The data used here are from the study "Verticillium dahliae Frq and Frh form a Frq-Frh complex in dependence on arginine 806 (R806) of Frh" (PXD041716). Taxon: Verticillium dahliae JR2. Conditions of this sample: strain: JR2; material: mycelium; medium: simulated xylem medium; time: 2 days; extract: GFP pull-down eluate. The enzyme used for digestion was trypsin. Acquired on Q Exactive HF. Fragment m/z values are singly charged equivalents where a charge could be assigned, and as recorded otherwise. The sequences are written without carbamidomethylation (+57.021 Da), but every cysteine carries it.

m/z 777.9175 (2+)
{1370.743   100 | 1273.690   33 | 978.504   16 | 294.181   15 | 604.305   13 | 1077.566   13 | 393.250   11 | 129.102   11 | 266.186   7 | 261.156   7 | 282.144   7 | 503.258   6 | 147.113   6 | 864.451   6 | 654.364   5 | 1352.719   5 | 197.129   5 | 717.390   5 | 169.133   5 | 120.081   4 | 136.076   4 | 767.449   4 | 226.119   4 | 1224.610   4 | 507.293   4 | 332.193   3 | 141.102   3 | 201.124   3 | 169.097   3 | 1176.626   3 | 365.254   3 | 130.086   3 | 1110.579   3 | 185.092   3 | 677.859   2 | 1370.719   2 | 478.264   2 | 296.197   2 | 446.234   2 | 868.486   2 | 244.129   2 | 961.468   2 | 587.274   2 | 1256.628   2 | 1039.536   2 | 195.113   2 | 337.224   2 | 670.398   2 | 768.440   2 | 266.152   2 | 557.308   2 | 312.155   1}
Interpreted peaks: Imm-F (120.081) | y1-H2O (129.102) | y1-NH3 (130.086) | internal-AP-CO (141.102) | y1 (147.113) | internal-AP (169.097) | internal-PV-CO (169.133) | b2 (185.092) | internal-PP (195.113) | internal-PV (197.129) | y2-NH3 (244.129) | y2 (261.156) | internal-APP (266.152) | b3 (282.144) | internal-PPV (294.181) | internal-PVV (296.197) | y3 (332.193) | internal-PPVV (393.250) | y4 (446.234) | b5 (478.264) | y5 (503.258) | internal-PPVVN (507.293) | internal-PVVNF (557.308) | y6-NH3 (587.274) | y6 (604.305) | internal-PPVVNF (654.364) | y7 (717.390) | y8 (864.451) | y9-NH3 (961.468) | y9 (978.504) | y10 (1077.566) | y12 (1273.690) | y13 (1370.743)
Proposed sequence: [+42.0106]-AAPPVVNFITGNANK
Reliability: 0.99
Other candidates: none found
Formula: C70H111N19O21
Calculated monoisotopic mass: 1553.8202 Da
Mass error: +0.2 ppm
Precursor neutral mass: 1553.820 Da
Residues the ladder does not order: A1-A2, P4-V5